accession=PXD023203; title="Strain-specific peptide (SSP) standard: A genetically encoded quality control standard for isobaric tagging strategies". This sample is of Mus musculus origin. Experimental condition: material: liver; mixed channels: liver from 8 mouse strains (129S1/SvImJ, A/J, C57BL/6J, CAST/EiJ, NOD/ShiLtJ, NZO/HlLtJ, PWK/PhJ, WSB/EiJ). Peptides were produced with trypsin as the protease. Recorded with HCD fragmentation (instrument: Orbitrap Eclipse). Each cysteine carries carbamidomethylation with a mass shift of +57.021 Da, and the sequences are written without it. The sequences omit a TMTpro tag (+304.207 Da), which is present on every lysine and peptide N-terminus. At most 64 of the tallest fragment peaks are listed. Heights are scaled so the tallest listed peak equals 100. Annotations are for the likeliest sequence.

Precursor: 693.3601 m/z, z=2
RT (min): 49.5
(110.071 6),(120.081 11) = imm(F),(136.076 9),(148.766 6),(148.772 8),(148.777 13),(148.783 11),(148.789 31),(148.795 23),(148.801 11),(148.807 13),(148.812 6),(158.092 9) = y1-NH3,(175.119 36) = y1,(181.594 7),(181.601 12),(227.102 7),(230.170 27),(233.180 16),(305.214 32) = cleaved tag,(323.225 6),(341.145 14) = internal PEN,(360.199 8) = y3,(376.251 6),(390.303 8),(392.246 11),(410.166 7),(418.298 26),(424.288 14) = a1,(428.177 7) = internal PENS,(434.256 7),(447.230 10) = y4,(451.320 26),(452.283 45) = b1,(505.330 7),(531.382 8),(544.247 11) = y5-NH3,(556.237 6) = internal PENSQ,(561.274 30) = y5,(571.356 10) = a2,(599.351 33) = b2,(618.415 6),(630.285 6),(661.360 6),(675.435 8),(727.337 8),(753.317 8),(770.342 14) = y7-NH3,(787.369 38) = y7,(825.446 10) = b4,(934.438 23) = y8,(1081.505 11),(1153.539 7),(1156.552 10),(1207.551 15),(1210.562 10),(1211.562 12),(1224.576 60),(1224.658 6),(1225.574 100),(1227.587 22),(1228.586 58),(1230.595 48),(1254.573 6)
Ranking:
1) FFPENSQGR, probability 0.99
Modifications: only the fixed ones
Error: -0.3 ppm
Share of listed intensity explained: 33%
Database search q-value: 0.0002
Neutral mass: 1384.706 Da